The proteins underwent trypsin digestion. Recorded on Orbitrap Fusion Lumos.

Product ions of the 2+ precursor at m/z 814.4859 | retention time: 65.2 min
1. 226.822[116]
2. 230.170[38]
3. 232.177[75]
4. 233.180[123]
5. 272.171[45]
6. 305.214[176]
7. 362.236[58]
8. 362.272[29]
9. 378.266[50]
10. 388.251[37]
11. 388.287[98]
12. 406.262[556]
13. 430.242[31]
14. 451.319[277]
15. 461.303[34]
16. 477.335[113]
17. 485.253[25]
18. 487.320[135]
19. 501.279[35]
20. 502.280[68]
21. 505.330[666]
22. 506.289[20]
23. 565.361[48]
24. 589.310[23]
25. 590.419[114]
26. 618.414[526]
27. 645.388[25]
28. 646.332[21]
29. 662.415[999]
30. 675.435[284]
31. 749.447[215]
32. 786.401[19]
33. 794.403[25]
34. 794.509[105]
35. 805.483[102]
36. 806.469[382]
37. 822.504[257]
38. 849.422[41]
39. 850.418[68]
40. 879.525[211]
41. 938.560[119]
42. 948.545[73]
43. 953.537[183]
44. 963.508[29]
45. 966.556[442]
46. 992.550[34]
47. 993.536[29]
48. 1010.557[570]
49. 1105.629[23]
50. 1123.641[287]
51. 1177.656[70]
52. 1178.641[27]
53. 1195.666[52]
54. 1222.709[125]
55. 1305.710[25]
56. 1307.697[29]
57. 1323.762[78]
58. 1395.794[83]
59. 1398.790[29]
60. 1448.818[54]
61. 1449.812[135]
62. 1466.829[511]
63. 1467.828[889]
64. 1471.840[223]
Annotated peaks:
- 451.319: y1 +K[TMTpro]
- 565.361: y2 +N
- 662.415: y3 +P
- 749.447: y4 +S
- 806.469: y5 +G
- 953.537: y6 +F
- 1010.557: y7 +G
- 1123.641: y8 +I
- 1222.709: y9 +V
- 406.262: b1 +[TMTpro]-T
- 505.330: b2 +V
- 618.414: b3 +I
- 675.435: b4 +G
- 822.504: b5 +F
- 879.525: b6 +G
- 966.556: b7 +S
- 1177.656: b9 +PN
- 645.388: y3-NH3
- 992.550: y7-H2O
- 993.536: y7-NH3
- 1105.629: y8-H2O
- 487.320: b2-H2O
- 948.545: b7-H2O
- 378.266: a1
- 477.335: a2
- 590.419: a3
- 794.509: a5
- 938.560: a7
- 805.483: parent-H2O++
- 305.214: whole tag
Peptide candidates:
1) [TMTpro]-TVIGFGSPNK[TMTpro], probability 99%
Modified residues: a TMTpro tag on the N-terminus and a TMTpro tag on K10; Formula: C62[13C]14H124N14[15N]4O20; Error: -1.1 ppm; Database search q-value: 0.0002; Order taken from the database: none